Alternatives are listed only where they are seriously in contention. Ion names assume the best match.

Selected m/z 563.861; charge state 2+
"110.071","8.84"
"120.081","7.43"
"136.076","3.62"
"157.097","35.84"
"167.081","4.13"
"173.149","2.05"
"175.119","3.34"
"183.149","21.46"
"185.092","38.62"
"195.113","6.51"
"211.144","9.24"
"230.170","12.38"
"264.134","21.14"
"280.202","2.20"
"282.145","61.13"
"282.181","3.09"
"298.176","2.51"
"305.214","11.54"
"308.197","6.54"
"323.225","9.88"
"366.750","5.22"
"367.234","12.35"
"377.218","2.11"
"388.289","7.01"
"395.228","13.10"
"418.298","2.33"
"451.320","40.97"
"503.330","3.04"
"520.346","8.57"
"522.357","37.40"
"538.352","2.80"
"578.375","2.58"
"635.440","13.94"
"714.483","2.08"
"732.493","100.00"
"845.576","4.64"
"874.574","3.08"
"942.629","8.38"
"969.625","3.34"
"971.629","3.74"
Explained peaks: 451.32 y1+ +K(+304.21); 522.36 y2+ +A; 635.44 y3+ +L; 732.49 y4+ +P; 366.75 y4++; 845.58 y5+ +I; 942.63 y6+ +P; 520.35 y7++ +P; 185.09 b2+ +SP; 282.15 b3+ +P; 395.23 b4+ +I; 714.48 y4-H2O+; 167.08 b2-H2O+; 264.13 b3-H2O+; 377.22 b4-H2O+; 157.10 a2+; 367.23 a4+; 183.15 internal-PI-CO; 195.11 internal-PP; 211.14 internal-PI; 282.18 internal-PLA; 308.20 internal-PPI; 305.21 intact tag
ID: SPPIPLAK(+304.21)
Match probability: 99%
Chemical formula: C47[13C]7H92N10[15N]2O13 | Theoretical neutral mass: 1125.7082 Da | Bonds covered: 7 of 7 | Species: Mus musculus | Precursor neutral mass: 1125.707 Da | Order taken from the database: none

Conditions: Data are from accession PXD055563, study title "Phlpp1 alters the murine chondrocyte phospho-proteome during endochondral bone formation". The sample under study is from Mus musculus. Experimental condition: material: chondrocytes; extract: total protein (unenriched); fraction: 05. The peptides result from digestion with trypsin. Instrument of acquisition: Orbitrap Fusion Lumos.